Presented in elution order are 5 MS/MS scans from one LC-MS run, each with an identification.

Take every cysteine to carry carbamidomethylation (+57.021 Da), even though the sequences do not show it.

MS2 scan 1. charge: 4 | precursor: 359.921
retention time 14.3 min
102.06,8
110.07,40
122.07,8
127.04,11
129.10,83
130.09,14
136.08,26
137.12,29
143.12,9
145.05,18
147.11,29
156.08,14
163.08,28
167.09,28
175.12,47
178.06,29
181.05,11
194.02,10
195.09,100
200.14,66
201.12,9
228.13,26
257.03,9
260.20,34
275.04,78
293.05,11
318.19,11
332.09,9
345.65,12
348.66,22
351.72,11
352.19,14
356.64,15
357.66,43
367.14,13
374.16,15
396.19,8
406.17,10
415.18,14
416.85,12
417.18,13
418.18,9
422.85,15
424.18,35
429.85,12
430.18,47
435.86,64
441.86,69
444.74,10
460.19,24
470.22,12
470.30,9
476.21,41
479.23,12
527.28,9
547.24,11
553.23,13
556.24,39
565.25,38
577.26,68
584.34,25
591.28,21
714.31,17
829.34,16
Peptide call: IGHGDKN(deam)HTDADR, 99%
Monoisotopic mass: 1435.6440 Da
Protein: Myotubularin (MTM1, Q13496)
Measured neutral mass: 1435.655 Da
Matched peaks:
110.07 → imm H
143.12 → a2
175.12 → y1
348.66 → y6-18^2
357.66 → y6^2
367.14 → int GHGD
406.17 → y7-18^2
415.18 → y7^2
422.85 → y11^3
441.86 → y12^3
470.22 → y8-18^2
476.21 → y4
479.23 → y8^2
556.24 → y10-18^2
565.25 → y10^2
577.26 → y5
714.31 → y6
829.34 → y7

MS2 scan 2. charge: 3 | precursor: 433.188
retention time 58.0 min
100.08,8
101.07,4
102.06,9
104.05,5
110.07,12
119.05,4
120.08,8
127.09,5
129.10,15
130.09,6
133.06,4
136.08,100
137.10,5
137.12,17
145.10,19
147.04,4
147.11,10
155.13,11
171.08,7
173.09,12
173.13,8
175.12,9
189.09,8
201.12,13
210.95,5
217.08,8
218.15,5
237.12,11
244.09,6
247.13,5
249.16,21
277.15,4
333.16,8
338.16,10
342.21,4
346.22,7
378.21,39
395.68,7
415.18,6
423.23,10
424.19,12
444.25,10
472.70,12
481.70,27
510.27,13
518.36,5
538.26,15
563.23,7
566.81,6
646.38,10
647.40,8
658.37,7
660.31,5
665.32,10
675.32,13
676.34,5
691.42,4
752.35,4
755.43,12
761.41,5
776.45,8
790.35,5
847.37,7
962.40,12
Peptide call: ATYDGN(deam)HDTFR, 99%
Monoisotopic mass: 1296.5371 Da
Measured neutral mass: 1296.542 Da
Matched peaks:
110.07 → imm H
120.08 → imm F
136.08 → imm Y
145.10 → a2
173.09 → b2
175.12 → y1
189.09 → int DT-28
217.08 → int DT
338.16 → y5^2
395.68 → y6^2
415.18 → y7-18^2
423.23 → y3
424.19 → y7^2
472.70 → y8-18^2
481.70 → y8^2
538.26 → y4
563.23 → y9^2
675.32 → y5
790.35 → y6
847.37 → y7
962.40 → y8

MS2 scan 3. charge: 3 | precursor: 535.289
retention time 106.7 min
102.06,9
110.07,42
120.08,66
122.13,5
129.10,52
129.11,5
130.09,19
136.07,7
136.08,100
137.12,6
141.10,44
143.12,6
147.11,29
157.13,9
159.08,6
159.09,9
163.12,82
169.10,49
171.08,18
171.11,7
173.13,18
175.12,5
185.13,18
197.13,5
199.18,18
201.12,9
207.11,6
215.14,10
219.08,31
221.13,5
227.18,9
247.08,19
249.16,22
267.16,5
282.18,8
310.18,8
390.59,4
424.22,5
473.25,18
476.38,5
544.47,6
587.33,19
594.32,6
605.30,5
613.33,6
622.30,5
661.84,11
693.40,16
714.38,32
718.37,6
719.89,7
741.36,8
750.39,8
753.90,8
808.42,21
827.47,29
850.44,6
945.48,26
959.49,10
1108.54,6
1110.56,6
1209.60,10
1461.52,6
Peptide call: PAILTYHDVGLNYK, 99%
Monoisotopic mass: 1602.8406 Da
Protein: Protein NDRG2 (NDRG2, Q9UN36)
Measured neutral mass: 1602.845 Da
Matched peaks:
110.07 → imm H
129.10 → y1-18
130.09 → y1-17
136.08 → imm Y
141.10 → a2
143.12 → int GL-28
147.11 → y1
157.13 → int AI-28
169.10 → b2
171.11 → int GL
185.13 → int AI
197.13 → int LT-18
199.18 → int IL-28
215.14 → int LT
227.18 → int IL
282.18 → b3
310.18 → y2
424.22 → y3
473.25 → y8^2
594.32 → y5
605.30 → y10^2
661.84 → y11^2
693.40 → y6
753.90 → y13^2
808.42 → y7
945.48 → y8
1108.54 → y9
1209.60 → y10

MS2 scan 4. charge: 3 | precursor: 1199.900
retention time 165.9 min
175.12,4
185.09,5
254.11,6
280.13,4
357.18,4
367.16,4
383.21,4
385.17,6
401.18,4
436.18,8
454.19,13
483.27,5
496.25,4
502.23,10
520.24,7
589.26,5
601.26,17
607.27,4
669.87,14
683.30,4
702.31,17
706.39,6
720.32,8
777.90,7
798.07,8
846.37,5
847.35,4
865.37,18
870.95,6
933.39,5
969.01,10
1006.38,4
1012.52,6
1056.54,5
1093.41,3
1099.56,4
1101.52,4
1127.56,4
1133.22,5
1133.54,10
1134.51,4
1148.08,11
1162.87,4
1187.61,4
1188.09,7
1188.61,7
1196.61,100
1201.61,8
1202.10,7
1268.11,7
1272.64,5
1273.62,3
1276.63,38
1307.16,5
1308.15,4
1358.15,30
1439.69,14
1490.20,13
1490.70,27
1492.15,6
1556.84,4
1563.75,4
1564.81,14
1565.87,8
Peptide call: (ac)-ASPSSFTYYCPPSSSPVWSEPLYSLRPEHAR, 99%
Monoisotopic mass: 3596.6671 Da
Protein: Protein farnesyltransferase subunit beta (FNTB, P49356)
Measured neutral mass: 3596.678 Da
Matched peaks:
175.12 → y1
185.09 → int SP
280.13 → b3-18
357.18 → a4
367.16 → b4-18
383.21 → y3
385.17 → b4
454.19 → b5-18
483.27 → y8^2
502.23 → int VWSE
520.24 → int PSSFT
601.26 → b6-18
669.87 → y11^2
683.30 → int PSSFTY
702.31 → b7-18
720.32 → b7
777.90 → y13^2
865.37 → b8-18
870.95 → y14^2
969.01 → y16^2
1012.52 → y17^2
1099.56 → y19^2
1148.08 → y20^2
1187.61 → y21-18^2
1188.09 → y21-17^2
1196.61 → y21^2
1268.11 → y22-17^2
1276.63 → y22^2
1358.15 → y23^2
1439.69 → y24^2
1490.20 → y25^2
1490.70 → y25^2 13C
1563.75 → y26^2

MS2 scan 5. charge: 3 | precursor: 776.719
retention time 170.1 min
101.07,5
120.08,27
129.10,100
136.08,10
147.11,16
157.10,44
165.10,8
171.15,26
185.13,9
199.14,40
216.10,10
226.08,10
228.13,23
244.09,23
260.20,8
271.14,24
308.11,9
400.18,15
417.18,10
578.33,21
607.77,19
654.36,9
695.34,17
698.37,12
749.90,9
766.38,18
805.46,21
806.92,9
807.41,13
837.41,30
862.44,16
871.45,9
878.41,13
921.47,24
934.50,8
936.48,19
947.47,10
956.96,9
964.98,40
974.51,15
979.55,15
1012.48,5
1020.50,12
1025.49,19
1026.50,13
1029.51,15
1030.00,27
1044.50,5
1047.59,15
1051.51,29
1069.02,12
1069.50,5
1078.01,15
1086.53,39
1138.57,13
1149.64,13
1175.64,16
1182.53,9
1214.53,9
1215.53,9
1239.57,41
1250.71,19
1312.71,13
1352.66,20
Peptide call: (carb)-INESTQNWHQLENIGNFIK, 99%
Monoisotopic mass: 2327.1295 Da
Protein: Calponin-1 (CNN1, P51911)
Measured neutral mass: 2327.135 Da
Matched peaks:
101.07 → imm Q
120.08 → imm F
129.10 → a1
147.11 → y1
157.10 → b1
216.10 → int NE-28
226.08 → int NE-18
228.13 → int NI
244.09 → int NE
260.20 → y2
271.14 → b2
400.18 → b3
578.33 → y5
749.90 → y12^2
805.46 → y7
806.92 → y13^2
862.44 → y14-17^2
921.47 → y15^2
934.50 → y8
964.98 → y16^2
1020.50 → y17-18^2
1029.51 → y17^2
1047.59 → y9
1078.01 → y18-17^2
1086.53 → y18^2
1175.64 → y10
1312.71 → y11

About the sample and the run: Sample origin: Homo sapiens. The protease used was trypsin. The peptide ions were fragmented by HCD.